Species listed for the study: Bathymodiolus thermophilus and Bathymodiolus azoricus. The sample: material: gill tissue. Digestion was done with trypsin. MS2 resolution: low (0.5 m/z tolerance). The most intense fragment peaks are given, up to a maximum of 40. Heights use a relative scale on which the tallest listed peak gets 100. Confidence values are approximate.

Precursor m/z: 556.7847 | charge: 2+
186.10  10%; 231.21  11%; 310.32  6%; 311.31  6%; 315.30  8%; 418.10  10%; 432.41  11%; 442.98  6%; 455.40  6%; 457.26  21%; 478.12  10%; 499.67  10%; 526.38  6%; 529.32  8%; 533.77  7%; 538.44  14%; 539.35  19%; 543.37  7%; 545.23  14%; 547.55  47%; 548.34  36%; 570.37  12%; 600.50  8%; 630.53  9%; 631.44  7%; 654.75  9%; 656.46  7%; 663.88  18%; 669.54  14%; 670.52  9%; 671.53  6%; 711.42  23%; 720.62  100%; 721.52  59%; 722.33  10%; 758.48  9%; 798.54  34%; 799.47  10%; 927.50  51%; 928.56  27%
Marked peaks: {"310.32": "y2 +YK", "457.26": "y3 +F", "570.37": "y4 +L", "669.54": "y5 +V", "798.54": "y6 +E", "927.50": "y7 +E", "186.10": "b2 +NA", "315.30": "b3 +E", "543.37": "b5 +EV", "656.46": "b6 +L", "455.40": "y7-H2O 2+", "526.38": "b5-NH3", "547.55": "parent-H2O 2+", "799.47": "y6 isotope", "928.56": "y7 isotope"}
Best match: NAEEVLFYK
How sure: 99%
Modified residues: none
Molecular formula: C52H77N11O16
Precursor mass error: -0.1 ppm
Matched intensity: 38%
Bonds covered: 6 of 8
Stretches of unproven order: N1-A2, Y8-K9